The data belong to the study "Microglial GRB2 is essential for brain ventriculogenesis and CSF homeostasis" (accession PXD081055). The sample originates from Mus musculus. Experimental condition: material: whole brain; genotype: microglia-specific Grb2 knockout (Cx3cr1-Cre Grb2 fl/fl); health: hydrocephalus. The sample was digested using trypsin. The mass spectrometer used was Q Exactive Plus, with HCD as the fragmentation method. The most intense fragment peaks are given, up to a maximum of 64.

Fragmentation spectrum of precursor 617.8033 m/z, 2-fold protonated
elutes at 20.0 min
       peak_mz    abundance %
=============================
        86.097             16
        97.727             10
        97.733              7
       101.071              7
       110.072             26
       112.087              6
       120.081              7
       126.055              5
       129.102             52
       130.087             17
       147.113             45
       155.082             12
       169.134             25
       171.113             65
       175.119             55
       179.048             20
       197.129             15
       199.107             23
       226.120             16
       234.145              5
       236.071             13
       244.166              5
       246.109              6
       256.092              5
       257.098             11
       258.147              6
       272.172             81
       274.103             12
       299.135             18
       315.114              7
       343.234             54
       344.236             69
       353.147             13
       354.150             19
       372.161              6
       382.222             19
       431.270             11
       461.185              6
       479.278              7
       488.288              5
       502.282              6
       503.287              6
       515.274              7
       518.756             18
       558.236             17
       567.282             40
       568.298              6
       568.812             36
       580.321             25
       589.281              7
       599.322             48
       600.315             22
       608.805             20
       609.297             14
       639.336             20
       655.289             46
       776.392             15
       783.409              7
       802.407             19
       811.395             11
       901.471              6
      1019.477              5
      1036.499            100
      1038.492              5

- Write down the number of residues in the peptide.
  Residues: 11.

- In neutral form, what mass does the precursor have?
  The expression (m/z − 1.00728) × 2 evaluates to 1233.592 Da.

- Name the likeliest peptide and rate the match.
  TPPQRPPPQGC(cam) (confidence 99%)

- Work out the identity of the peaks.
  - Q immonium, 101.071
- R-NH3 immonium, 112.087
- a2, 171.113
- y1, 179.048
- b2, 199.107
- y2, 236.071
- int(PQR), 382.222
- y4, 461.185
- int(PPQR), 479.278
- y9 2+, 518.756
- y5, 558.236
- y10 2+, 567.282
- b5, 580.321
- prec-H2O 2+, 608.805
- prec-NH3 2+, 609.297
- y6, 655.289
- y7, 811.395
- y9-NH3, 1019.477
- y9, 1036.499

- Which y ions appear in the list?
  y1, y2, y4, y5, y6, y7, y9 and y10.